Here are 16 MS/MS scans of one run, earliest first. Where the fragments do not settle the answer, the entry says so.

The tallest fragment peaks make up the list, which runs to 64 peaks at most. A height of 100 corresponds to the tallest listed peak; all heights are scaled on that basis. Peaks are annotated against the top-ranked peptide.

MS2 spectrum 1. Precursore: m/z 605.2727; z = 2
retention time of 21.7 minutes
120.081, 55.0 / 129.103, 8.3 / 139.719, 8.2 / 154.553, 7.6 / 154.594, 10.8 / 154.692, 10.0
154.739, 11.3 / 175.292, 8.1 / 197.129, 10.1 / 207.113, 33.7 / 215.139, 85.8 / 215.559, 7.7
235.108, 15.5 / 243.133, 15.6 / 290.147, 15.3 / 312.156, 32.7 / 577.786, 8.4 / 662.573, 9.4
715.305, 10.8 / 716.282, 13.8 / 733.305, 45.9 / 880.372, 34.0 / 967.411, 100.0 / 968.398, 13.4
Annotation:
y2 290.147
y6 733.305
y7 880.372
y8 967.411
b2 243.133
y6-H2O 715.305
y6-NH3 716.282
b3-H2O 312.156
a2 215.139
SF-CO internal 207.113
SF internal 235.108
F immonium 120.081
Assignment: ELSFQGEEDR, fairly high, 90%

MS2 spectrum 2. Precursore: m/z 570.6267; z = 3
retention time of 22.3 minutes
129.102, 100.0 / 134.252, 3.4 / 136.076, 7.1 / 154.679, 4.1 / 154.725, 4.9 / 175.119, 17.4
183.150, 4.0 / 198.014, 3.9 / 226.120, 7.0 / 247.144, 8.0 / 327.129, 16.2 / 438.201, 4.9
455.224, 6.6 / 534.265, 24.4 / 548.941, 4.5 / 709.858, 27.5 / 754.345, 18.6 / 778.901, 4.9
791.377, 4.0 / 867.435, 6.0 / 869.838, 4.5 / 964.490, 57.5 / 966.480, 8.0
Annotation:
y1 175.119
y4 534.265
y6 754.345
y7 867.435
y8 964.490
y12++ 709.858
y13++ 791.377
PDN internal 327.129
PDNK internal 455.224
Y immonium 136.076
Assignment: KYPDNKPLGYPFDR, high, 99%

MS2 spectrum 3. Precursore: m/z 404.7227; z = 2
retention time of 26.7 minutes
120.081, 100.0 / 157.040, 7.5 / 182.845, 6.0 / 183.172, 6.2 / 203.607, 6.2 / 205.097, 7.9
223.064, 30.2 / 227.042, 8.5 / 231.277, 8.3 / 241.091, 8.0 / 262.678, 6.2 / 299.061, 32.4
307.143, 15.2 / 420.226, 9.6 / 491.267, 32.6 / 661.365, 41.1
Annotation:
y2 307.143
y3 420.226
y4 491.267
y6 661.365
b2 205.097
F immonium 120.081
Assignment: FGIALC(+57.02)K, fairly high, 95%

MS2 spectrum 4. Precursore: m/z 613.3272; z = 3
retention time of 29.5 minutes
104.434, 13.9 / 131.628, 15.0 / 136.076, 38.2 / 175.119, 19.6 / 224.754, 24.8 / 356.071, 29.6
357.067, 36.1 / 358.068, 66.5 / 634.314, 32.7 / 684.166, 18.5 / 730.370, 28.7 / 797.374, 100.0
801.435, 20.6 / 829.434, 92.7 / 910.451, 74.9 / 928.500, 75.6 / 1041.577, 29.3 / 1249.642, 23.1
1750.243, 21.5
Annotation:
y1 175.119
y5 634.314
y6 797.374
y7 910.451
b6 730.370
b7 829.434
b8 928.500
b9 1041.577
a7 801.435
Y immonium 136.076
Assignment: TRLEETVVLYETTQR, fairly high, 90%

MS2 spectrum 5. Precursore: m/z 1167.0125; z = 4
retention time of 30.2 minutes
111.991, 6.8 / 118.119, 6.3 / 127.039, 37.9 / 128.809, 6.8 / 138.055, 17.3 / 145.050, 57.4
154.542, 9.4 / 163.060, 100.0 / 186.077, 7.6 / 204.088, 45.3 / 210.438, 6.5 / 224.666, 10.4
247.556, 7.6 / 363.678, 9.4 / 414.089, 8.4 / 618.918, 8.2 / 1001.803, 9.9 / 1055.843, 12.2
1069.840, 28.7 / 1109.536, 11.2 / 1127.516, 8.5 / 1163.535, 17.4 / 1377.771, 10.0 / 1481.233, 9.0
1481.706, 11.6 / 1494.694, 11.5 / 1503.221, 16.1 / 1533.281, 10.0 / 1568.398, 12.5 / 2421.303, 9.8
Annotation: no ion series assigned
Assignment: unidentified

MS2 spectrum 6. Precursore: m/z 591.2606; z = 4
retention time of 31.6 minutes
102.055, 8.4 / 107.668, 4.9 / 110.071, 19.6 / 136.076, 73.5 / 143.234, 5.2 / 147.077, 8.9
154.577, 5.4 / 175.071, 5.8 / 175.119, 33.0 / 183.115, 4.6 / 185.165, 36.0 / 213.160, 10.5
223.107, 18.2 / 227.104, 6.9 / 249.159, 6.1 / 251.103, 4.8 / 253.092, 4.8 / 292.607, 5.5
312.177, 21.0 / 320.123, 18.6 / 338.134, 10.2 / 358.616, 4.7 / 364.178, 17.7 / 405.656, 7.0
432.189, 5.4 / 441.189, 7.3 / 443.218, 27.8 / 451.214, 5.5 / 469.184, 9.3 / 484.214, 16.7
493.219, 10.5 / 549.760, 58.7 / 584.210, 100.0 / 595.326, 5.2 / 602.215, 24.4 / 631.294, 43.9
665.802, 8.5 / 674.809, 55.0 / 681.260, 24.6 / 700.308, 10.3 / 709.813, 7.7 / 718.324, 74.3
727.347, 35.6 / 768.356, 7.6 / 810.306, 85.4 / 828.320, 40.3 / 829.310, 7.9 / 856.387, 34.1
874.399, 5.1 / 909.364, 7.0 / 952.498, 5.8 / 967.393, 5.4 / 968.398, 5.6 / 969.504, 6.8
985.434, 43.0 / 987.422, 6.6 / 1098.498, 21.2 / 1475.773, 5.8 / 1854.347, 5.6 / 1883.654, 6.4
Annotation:
y1 175.119
y2 312.177
y3 443.218
y5 727.347
y5++ 364.178
y6 856.387
y7 985.434
y7++ 493.219
y8++ 549.760
y9++ 631.294
y10++ 674.809
y11++ 718.324
b5 602.215
b7 828.320
y7-NH3 968.398
y7-H2O++ 484.214
y10-H2O++ 665.802
y11-NH3++ 709.813
b4-H2O 469.184
b5-H2O 584.210
b5-H2O++ 292.607
b6-H2O 681.260
b7-H2O 810.306
b7-H2O++ 405.656
b8-H2O 909.364
a1 102.055
SS-CO internal 147.077
SS internal 175.071
SY-CO internal 223.107
PE internal 227.104
SY internal 251.103
HD internal 253.092
SSY-H2O internal 320.123
SSY internal 338.134
H immonium 110.071
Y immonium 136.076
Assignment: EGYHDPEVSSYLEEHFMHR, high, 99%

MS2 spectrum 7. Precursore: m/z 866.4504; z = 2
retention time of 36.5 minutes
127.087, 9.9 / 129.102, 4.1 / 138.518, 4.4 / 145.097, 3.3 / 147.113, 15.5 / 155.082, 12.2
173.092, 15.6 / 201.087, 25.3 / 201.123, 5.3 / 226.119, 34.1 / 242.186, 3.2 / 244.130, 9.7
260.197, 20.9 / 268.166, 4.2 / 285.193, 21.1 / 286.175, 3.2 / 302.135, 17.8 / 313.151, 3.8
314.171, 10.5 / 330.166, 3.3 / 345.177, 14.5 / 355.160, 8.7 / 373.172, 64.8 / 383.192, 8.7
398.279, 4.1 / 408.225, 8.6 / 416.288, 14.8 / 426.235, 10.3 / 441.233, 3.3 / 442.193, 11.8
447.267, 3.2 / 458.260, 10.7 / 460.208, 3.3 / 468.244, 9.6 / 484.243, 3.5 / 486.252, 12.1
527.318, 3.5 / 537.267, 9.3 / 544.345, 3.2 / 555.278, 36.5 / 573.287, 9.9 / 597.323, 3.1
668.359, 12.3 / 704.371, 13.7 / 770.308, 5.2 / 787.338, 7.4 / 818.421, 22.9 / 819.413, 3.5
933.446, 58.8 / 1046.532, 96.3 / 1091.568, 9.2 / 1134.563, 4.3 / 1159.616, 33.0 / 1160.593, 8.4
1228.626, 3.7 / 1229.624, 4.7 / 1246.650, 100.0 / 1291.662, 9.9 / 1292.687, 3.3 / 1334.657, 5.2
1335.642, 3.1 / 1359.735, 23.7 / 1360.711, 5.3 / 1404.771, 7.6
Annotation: no ion series assigned
Assignment: not identified

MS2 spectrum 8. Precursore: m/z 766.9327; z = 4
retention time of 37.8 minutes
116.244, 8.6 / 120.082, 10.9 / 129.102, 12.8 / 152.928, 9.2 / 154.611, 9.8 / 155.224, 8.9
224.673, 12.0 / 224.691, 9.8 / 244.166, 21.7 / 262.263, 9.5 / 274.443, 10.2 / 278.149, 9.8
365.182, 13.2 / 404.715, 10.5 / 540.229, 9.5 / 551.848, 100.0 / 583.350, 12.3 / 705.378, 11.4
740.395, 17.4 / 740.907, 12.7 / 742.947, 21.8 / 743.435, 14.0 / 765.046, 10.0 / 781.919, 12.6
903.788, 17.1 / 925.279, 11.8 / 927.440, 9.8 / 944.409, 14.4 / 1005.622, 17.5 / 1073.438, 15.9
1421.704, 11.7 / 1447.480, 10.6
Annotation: no ion series assigned
Assignment: no reliable match

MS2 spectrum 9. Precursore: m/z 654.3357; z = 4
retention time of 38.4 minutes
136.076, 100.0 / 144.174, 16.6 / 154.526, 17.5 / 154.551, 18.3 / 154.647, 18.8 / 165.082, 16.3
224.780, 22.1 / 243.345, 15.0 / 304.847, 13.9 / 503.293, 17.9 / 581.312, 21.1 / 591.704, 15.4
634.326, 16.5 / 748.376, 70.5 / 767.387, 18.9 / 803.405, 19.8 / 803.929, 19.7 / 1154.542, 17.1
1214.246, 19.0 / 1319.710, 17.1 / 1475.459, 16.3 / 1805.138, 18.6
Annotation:
y4 503.293
y5 634.326
y6 748.376
b10++ 581.312
b14++ 767.387
Y immonium 136.076
Assignment: RNEVPPHIFAISDGAYVNMLTNR, low, 60%

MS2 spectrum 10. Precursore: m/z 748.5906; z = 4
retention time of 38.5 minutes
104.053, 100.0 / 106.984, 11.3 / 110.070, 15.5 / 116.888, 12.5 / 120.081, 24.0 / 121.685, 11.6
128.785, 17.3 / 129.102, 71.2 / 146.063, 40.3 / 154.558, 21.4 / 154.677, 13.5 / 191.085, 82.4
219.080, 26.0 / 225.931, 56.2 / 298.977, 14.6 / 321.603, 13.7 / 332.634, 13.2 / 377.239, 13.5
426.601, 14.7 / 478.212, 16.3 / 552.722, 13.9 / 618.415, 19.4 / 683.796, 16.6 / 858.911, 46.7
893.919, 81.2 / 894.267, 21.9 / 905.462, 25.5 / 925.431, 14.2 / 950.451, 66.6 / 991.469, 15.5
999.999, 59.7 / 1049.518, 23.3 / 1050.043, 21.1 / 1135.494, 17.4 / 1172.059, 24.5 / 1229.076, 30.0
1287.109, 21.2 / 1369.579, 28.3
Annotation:
y4 478.212
y8 905.462
y10 1135.494
y12 1369.579
y16++ 893.919
y17++ 950.451
y18++ 999.999
y19++ 1049.518
y22++ 1229.076
b2 219.080
b9 894.267
y1-H2O 129.102
y18-NH3++ 991.469
a2 191.085
M immonium 104.053
F immonium 120.081
Assignment: MSGGSDDDEVVIAAFKSFDDEGKIDSEK, fairly high, 90%

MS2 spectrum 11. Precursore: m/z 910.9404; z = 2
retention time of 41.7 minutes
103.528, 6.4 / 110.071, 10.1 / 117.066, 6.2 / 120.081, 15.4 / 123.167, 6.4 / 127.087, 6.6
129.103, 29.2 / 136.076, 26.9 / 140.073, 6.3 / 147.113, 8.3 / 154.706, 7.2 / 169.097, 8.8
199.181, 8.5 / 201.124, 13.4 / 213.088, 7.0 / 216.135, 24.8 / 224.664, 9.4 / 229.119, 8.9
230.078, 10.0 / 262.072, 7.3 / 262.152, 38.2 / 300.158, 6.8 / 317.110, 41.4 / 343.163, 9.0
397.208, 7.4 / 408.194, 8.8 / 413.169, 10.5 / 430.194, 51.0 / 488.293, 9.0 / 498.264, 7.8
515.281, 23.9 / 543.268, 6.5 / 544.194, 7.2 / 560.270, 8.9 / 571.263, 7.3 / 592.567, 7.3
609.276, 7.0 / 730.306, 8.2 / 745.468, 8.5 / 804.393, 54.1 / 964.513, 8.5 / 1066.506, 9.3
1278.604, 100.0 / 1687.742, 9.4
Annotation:
y1 147.113
y3 397.208
y4 560.270
y6 804.393
y10 1278.604
b2 201.124
b4 430.194
y1-H2O 129.103
y2-H2O 216.135
b4-NH3 413.169
PD internal 213.088
DL internal 229.119
ND internal 230.078
SND internal 317.110
NDL internal 343.163
YPF internal 408.194
F immonium 120.081
Y immonium 136.076
Assignment: LSNDLPDVYPFYYSK, high, 99%

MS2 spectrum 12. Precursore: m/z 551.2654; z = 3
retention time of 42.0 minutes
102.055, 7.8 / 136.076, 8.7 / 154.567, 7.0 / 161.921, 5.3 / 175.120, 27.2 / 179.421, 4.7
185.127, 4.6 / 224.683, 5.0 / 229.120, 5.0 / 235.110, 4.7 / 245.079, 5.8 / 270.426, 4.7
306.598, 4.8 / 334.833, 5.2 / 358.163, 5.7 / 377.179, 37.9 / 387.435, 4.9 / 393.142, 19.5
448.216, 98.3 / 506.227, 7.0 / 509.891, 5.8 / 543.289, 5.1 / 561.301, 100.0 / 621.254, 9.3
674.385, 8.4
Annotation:
y1 175.120
y3 377.179
y4 448.216
y5 561.301
y6 674.385
b3 393.142
b4 506.227
b5 621.254
y5-H2O 543.289
LA internal 185.127
ID internal 229.120
DE internal 245.079
LDE internal 358.163
E immonium 102.055
Y immonium 136.076
Assignment: YDNIDLDEILASDR, high, 99%

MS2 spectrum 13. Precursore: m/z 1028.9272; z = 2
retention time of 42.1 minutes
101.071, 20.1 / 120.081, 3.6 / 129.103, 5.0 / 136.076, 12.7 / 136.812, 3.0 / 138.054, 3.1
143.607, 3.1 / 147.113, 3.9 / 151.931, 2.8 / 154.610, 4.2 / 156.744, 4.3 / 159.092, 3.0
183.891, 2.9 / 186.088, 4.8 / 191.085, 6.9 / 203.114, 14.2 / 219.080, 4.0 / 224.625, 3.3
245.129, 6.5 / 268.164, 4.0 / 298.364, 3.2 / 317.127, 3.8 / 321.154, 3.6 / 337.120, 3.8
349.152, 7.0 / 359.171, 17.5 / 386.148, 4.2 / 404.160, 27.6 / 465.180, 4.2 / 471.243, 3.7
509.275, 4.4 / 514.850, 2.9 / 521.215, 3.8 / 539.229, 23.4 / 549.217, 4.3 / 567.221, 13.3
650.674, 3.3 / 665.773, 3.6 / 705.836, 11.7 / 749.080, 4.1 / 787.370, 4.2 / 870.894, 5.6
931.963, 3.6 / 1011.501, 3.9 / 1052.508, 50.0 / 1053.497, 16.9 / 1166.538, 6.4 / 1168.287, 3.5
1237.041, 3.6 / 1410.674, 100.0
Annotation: no ion series assigned
Assignment: no peptide assigned

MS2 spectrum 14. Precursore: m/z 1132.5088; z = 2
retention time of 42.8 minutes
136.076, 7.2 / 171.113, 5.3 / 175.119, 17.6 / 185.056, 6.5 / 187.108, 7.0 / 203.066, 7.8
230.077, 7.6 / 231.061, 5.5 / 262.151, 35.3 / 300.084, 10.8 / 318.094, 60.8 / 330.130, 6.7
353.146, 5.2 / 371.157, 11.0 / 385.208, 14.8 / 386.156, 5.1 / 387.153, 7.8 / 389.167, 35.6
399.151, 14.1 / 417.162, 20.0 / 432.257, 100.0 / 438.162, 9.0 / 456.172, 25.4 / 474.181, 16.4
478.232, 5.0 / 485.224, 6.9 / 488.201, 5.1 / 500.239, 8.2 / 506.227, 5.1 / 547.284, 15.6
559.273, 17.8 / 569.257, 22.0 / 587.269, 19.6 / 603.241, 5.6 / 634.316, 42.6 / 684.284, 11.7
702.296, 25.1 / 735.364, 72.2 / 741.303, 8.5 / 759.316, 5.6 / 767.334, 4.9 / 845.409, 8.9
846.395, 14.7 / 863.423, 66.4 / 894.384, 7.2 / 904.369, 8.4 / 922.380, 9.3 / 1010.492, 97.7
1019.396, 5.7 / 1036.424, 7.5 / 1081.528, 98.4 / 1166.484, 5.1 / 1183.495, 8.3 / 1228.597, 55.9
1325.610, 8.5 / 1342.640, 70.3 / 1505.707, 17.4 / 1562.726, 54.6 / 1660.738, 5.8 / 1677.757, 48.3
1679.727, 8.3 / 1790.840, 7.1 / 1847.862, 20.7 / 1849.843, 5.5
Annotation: no ion series assigned
Assignment: unknown

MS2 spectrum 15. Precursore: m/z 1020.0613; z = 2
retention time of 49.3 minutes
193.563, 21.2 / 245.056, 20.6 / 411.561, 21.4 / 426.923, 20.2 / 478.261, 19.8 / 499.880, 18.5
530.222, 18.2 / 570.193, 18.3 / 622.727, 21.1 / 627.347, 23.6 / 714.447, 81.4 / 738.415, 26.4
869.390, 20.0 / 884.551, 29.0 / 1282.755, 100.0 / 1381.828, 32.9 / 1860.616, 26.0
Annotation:
y7 714.447
y9 884.551
y13 1282.755
y14 1381.828
b7 530.222
Assignment: GAGDAASQVGLLDAVGNILGIK, low, 60%

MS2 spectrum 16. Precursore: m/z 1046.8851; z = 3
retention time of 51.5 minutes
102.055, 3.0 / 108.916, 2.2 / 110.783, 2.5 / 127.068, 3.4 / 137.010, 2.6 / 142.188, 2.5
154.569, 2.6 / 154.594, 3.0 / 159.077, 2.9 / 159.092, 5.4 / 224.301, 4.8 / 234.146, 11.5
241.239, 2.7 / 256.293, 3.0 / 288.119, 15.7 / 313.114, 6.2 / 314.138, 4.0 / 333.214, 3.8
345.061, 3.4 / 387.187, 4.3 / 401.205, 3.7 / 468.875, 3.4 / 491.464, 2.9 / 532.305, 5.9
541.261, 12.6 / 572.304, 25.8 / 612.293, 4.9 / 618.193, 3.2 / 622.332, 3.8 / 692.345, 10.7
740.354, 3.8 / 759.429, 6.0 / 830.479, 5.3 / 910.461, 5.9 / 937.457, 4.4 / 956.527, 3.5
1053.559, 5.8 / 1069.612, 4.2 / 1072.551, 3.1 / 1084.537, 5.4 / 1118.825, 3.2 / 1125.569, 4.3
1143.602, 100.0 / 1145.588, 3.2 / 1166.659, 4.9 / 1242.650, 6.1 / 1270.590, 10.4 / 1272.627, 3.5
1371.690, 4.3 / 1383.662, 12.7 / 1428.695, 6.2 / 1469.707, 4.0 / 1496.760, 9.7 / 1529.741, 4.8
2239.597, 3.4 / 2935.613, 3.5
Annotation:
y2 234.146
y3 333.214
y5 532.305
y7 759.429
y8 830.479
y11 1143.602
y11++ 572.304
y12 1242.650
y13 1371.690
b6 541.261
b10 937.457
b11 1084.537
b12 1270.590
b14 1496.760
y11-H2O 1125.569
b4-H2O 313.114
TG internal 159.077
TGE internal 288.119
TGEV internal 387.187
PTDAQV internal 612.293
E immonium 102.055
W immonium 159.092
Assignment: GGSEPLPEGLFWLLITGEVPTDAQVQAVSK, fairly high, 90%

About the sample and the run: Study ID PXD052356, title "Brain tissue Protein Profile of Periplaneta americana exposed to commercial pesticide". The sample originates from Periplaneta americana. Proteome of brain tissue from American cockroaches killed by exposure to a commercial pesticide (Laxman Rekha) was profiled to identify proteins expressed under pesticide stress. A single pooled brain lysate from treated insects was analysed. The sample: material: brain tissue; treatment: commercial pesticide (Laxman Rekha). For digestion, trypsin was used. Instrument: Q Exactive, HCD.